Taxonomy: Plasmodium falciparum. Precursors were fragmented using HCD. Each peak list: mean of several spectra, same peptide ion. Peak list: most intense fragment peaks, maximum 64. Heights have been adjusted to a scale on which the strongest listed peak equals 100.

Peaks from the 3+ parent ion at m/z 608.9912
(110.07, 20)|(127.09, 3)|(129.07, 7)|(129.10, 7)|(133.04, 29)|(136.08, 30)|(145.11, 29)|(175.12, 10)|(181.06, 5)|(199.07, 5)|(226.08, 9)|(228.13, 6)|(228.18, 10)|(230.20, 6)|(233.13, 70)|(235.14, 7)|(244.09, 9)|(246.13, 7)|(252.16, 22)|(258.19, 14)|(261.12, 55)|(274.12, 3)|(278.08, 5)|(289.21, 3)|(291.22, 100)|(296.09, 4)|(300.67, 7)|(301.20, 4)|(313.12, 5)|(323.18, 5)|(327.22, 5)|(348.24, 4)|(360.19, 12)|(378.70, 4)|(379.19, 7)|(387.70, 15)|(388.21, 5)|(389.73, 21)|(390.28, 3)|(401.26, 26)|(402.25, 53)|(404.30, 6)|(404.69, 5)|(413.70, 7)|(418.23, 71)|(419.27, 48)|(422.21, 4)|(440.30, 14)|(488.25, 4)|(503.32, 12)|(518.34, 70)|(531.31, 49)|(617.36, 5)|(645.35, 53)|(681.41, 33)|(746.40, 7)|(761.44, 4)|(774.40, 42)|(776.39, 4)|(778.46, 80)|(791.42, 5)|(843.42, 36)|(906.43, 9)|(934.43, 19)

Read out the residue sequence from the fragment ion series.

Precursor m/z 608.9912, charge 3+, neutral mass 1823.952 Da.

Series: y; read from: C-terminus; start: water plus a proton (19.018):
y1 291.22: +272.20 = K(+144.10)
y2 419.27: +128.05 = Q
y3 518.34: +99.07 = V
y4 681.41: +163.07 = Y
y5 778.46: +97.05 = P
Going from the last y ion to the whole peptide (MH+): 1046.50 = an unread stretch

Take a proton (1.007) as the start and read the b series from the N-terminus:
b1 258.19: +257.18 = L/I with the terminal +144.10
b(n) 418.23: +160.04 = perhaps C + G (order unknown)
b(n) 531.31: +113.08 = L/I
b(n) 645.35: +114.04 = N
b(n) 774.40: +129.05 = E
b(n) 934.43: +160.03 = perhaps C + G (order unknown)

From b 934.43, y 778.46 and the neutral mass: 113.08 = L/I

Reading, N- to C-terminus: (+144.10)-L{160.04}LNE{160.03}LPYVQK(+144.10) (unresolved stretches are given as masses). L = Leu or Ile.

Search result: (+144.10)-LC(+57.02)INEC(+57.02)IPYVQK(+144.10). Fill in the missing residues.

The gap of 160.04 is C(+57.02), calculated 160.031.
The gap of 160.03 is C(+57.02), calculated 160.031.
Peptide mass: 1823.952 Da (calculated).

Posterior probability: 0.99
Peak assignments: {"291.22": "y1", "778.46": "y5", "418.23": "b2", "518.34": "y3", "233.13": "int(PY-CO)", "261.12": "int(PY)", "645.35": "b4", "402.25": "y2-NH3", "531.31": "b3", "419.27": "y2", "774.40": "b5", "681.41": "y4", "136.08": "immonium Y", "133.04": "immonium C(cam)", "145.11": "tag ion", "401.26": "y2-H2O", "389.73": "y5++", "934.43": "b6", "258.19": "b1", "360.19": "int(PYV)", "503.32": "a3", "906.43": "a6", "244.09": "int(NE)", "226.08": "int(NE-H2O)", "246.13": "int(C(+57.02)I-CO)", "746.40": "a5", "228.13": "int(IN)", "230.20": "a1", "617.36": "a4", "761.44": "y5-NH3", "488.25": "int(PYVQ)", "274.12": "int(C(+57.02)I)"}